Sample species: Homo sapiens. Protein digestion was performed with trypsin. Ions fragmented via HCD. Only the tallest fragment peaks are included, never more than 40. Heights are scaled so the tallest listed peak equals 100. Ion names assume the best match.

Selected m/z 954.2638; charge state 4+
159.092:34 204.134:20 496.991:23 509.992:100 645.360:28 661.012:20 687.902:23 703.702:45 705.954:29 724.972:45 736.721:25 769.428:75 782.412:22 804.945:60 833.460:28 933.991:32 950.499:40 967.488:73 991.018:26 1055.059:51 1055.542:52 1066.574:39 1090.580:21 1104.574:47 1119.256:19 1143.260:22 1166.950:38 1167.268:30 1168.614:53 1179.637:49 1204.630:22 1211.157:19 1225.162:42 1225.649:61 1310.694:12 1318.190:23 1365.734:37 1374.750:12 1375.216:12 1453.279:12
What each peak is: 159.092 imm(W); 204.134 y2; 645.360 y7; 661.012 b19^3+; 687.902 b13^2+; 703.702 b20^3+; 736.721 b21^3+; 769.428 b14^2+; 782.412 y8; 804.945 b15^2+; 833.460 b16^2+; 933.991 b18^2+; 967.488 y10; 991.018 b19^2+; 1055.059 b20^2+; 1066.574 y11; 1104.574 b21^2+; 1119.256 b31^3+; 1168.614 b22^2+; 1179.637 y12; 1225.162 b23^2+; 1318.190 b24^2+; 1365.734 y13; 1374.750 b25^2+
Best match: GLYRIRVSTGASLYAGSNNQVQLWLVGQHGEAALGK (0.90)
Theoretical neutral mass: 3813.0074 Da | Error: +4.9 ppm | Matched intensity: 62% | From protein: Polyunsaturated fatty acid lipoxygenase ALOX15 (ALOX15, P16050) | Residues: 2-37 | Species: Homo sapiens | Neutral mass: 3813.026 Da | Residues the ladder does not order: G1-L13, S17-N18, G27-Q28, G30-E31, A32-L34, G35-K36